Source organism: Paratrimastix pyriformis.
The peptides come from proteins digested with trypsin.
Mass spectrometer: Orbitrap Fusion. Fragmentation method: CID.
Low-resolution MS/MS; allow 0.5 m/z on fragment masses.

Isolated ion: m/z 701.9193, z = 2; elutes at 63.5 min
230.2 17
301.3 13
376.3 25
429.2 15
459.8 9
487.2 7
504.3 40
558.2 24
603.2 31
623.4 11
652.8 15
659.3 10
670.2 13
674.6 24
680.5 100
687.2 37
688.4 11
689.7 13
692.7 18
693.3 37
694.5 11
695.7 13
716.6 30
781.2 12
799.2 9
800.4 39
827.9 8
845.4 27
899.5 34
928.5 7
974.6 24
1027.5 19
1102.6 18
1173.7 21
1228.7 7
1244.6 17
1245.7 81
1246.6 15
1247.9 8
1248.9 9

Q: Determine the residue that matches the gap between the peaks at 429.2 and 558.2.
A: The observed gap, 129.0, agrees with the residue mass of glutamate (E), 129.0.

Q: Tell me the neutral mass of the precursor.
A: Using (m/z − 1.00728) × 2, the mass is 1401.824 Da.

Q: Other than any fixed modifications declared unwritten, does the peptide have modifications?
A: Yes. Present: a TMT 6/10/11-plex tag on the N-terminus and a TMT 6/10/11-plex tag on K8.

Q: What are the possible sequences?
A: (+229.16)-AQEEIVQK(+229.16)
Assignment confidence: firm

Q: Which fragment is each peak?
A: b1 at 301.3; y1 at 376.3; b2 at 429.2; y2-NH3 at 487.2; y2 at 504.3; b3 at 558.2; y3 at 603.2; b4-NH3 at 670.2; b4 at 687.2; b4 isotope at 688.4; precursor-H2O++ at 693.3; y4 at 716.6; b5 at 800.4; y5 at 845.4; b6 at 899.5; y6 at 974.6; b7 at 1027.5; y7 at 1102.6

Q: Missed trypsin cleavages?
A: None were missed.

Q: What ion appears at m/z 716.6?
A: The peak at m/z 716.6 comes from y4, that is, the last 4 residues (IVQK), charge 1+.